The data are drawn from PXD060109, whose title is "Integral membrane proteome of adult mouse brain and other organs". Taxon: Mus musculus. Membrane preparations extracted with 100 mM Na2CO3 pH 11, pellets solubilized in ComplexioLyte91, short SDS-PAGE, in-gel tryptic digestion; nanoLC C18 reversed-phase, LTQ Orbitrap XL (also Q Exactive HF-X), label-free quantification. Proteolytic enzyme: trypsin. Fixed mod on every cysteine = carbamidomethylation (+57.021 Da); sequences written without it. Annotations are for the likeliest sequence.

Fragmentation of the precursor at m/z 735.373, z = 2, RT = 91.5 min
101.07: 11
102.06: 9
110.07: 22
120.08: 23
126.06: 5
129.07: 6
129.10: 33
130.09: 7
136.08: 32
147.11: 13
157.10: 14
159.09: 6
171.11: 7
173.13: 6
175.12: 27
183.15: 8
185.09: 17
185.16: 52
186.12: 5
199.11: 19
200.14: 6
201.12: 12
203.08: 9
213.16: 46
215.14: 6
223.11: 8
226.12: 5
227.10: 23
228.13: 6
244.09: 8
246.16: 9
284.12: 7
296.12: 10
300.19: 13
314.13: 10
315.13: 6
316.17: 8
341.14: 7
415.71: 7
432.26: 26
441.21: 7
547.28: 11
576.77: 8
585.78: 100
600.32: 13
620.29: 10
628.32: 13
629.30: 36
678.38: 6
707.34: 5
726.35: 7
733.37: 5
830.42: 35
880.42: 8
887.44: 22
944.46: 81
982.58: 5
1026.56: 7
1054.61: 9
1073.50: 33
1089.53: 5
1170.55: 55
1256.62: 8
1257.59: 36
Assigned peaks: 175.12 (y1 +R), 246.16 (y2 +A), 432.26 (y4 +SV), 547.28 (y5 +D), 733.37 (y6 +W), 830.42 (y7 +P), 415.71 (y7^2+), 887.44 (y8 +G), 944.46 (y9 +G), 1073.50 (y10 +Q(+0.98)), 1170.55 (y11 +P), 585.78 (y11^2+), 1257.59 (y12 +S), 629.30 (y12^2+), 213.16 (b2 +VL), 300.19 (b3 +S), 576.77 (y11-H2O^2+), 620.29 (y12-H2O^2+), 185.16 (a2), 157.10 (internal SP-CO), 171.11 (internal VA), 173.13 (internal LS-CO), 185.09 (internal SP), 199.11 (internal PQ(+0.98)-CO), 201.12 (internal LS), 227.10 (internal PQ(+0.98)), 244.09 (internal Q(+0.98)GG), 284.12 (internal PQ(+0.98)G), 296.12 (internal SPQ(+0.98)-H2O), 314.13 (internal SPQ(+0.98)), 341.14 (internal PQ(+0.98)GG), 159.09 (imm. W)
ID: VLSPQ(+0.98)GGPWDSVAR [high, 99%]
PTMs: deamidation on Q5
Formula: C65H100N18O21
Share of listed intensity explained: 70%
Bond coverage: 11 of 13
Source protein: Advanced glycosylation end product-specific receptor (Ager, Q62151)
Protein positions: 63-76
Species: Mus musculus
Precursor neutral mass: 1468.731 Da